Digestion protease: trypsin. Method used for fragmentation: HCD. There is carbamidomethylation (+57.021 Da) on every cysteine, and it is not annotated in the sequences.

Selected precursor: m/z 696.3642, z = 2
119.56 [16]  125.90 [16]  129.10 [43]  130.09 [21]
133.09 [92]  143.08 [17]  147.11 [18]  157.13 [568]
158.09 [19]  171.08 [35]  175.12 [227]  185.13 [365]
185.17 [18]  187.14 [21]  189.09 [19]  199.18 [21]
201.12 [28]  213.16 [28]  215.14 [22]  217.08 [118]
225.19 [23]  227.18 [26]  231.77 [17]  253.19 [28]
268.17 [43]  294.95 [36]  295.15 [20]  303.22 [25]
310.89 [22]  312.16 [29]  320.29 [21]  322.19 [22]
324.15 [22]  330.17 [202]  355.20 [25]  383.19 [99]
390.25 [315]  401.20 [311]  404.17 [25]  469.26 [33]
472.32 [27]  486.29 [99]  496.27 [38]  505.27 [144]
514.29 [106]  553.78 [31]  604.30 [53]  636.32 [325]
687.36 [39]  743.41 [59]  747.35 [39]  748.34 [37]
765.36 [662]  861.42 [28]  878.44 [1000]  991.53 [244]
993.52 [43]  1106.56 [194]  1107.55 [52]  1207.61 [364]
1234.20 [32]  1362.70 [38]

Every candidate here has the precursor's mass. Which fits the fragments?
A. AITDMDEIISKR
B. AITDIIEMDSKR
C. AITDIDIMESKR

B (AITDIIEMDSKR).

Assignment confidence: high, 99%
Fragment matches: 157.13 -> a2, 158.09 -> y1-NH3, 175.12 -> y1, 185.13 -> b2, 187.14 -> IT-CO internal, 189.09 -> TD-CO internal, 215.14 -> IT internal, 217.08 -> TD internal, 227.18 -> II internal, 268.17 -> b3-H2O, 303.22 -> y2, 312.16 -> ITD-H2O internal, 330.17 -> ITD internal, 383.19 -> b4-H2O, 390.25 -> y3, 401.20 -> b4, 486.29 -> a5, 496.27 -> y8(2+), 505.27 -> y4, 514.29 -> b5, 553.78 -> y9(2+), 604.30 -> y10(2+), 636.32 -> y5, 687.36 -> precursor-H2O(2+), 747.35 -> y6-H2O, 748.34 -> y6-NH3, 765.36 -> y6, 861.42 -> y7-NH3, 878.44 -> y7, 991.53 -> y8, 1106.56 -> y9, 1207.61 -> y10